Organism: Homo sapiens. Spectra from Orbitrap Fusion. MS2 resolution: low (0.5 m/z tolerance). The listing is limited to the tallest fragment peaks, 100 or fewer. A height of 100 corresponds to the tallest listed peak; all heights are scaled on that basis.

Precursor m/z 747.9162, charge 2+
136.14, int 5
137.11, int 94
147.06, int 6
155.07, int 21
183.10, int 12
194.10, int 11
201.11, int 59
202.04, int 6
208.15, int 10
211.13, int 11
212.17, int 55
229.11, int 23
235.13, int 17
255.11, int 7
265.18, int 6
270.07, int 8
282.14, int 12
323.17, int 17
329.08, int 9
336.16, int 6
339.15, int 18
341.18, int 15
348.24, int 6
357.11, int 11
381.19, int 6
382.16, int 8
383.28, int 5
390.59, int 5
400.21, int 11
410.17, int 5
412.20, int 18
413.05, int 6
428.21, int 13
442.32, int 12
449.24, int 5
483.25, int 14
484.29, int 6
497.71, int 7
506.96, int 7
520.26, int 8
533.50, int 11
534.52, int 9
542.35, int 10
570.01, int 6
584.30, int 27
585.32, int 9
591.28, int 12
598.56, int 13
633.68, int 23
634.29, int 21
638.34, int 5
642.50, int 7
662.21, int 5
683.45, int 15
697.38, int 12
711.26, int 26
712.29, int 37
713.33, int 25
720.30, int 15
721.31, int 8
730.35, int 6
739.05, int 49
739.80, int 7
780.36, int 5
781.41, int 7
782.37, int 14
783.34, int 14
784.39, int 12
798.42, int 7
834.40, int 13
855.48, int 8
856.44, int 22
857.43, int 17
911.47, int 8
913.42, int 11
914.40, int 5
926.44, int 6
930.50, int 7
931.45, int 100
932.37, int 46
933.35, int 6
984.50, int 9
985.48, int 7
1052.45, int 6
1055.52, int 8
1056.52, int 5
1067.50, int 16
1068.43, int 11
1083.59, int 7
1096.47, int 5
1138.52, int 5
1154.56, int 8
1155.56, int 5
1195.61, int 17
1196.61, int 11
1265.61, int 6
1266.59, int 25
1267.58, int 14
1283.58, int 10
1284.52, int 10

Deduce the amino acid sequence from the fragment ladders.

In neutral form, the 2+ precursor at m/z 747.9162 has a mass of 1493.818 Da.

y ions read from the C-terminal end; the starting point is water plus a proton (19.018):
y 155.07: +136.05 = residues left unassigned
y 212.17: +57.10 = G
y 341.18: +129.01 = E
y 412.20: +71.02 = A
y 483.25: +71.05 = A
y 584.30: +101.05 = T
y 697.38: +113.08 = L/I
y 834.40: +137.02 = H
y 931.45: +97.05 = P
y 1067.50: +136.05 = residues left unassigned
y 1138.52: +71.02 = A
y 1195.61: +57.09 = G
End of the y ladder to MH+: 299.22 = a gap that fits L/I + W (order open)

b series, read from the N-terminus, starting from a proton (1.007):
b2 229.11: +228.10 = a gap that fits D + L/I, or E + V, or M + P, or N + N (order open)
b 357.11: +128.00 = a gap that fits K/Q, or A + G (order open)
b 428.21: +71.10 = A
b 798.42: +370.21 = residues left unassigned
b 911.47: +113.05 = L/I
b 1083.59: +172.12 = a gap that fits A + T, or D + G (order open)
b 1154.56: +70.97 = A
b 1283.58: +129.02 = E
Subtracting water and the last b ion from MH+: 193.23 = residues left unassigned

Across the two ladders, b 229.11 to the complement of y 1195.61: 71.11 = A

Putting the steps together: (228.10 Da)AGA(136.05 Da)PHLTAAEG(136.05 Da). This is not a full sequence. L is written for L/I.

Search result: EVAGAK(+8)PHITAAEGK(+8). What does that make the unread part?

- EV: calculated 228.111, observed 228.10
- K(+8): calculated 136.109, observed 136.05
- K(+8): calculated 136.109, observed 136.05
The peptide's calculated mass is 1493.817 Da.

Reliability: confident, 99%
Explained peaks: 931.45 y9 | 137.11 y1-H2O | 201.11 a2 | 212.17 y2 | 739.05 precursor-H2O^2+ | 932.37 y9 isotope | 584.30 y6 | 1266.59 y13 or b13-NH3 | 229.11 b2 | 155.07 y1 | 412.20 y4 | 339.15 b4-H2O | 1195.61 y12 | 323.17 y3-H2O | 1067.50 y10 | 683.45 y14^2+ | 341.18 y3 | 483.25 y5 | 834.40 y8 | 428.21 b5 | 598.56 y12^2+ | 697.38 y7 | 282.14 b3-H2O | 913.42 y9-H2O | 1068.43 y10 isotope | 194.10 y2-H2O | 211.13 b2-H2O | 400.21 a5 | 357.11 b4 | 1196.61 y12 isotope | 1283.58 b13 | 1284.52 b13 isotope | 329.08 a4 | 984.50 a10 | 585.32 y6 isotope | 1154.56 b12 | 911.47 b9 | 1083.59 b11 | 781.41 b8-NH3 | 798.42 b8 | 1265.61 b13-H2O | 484.29 y5 isotope | 413.05 y4 isotope | 780.36 b8-H2O | 1155.56 b12 isotope | 1138.52 y11 | 410.17 b5-H2O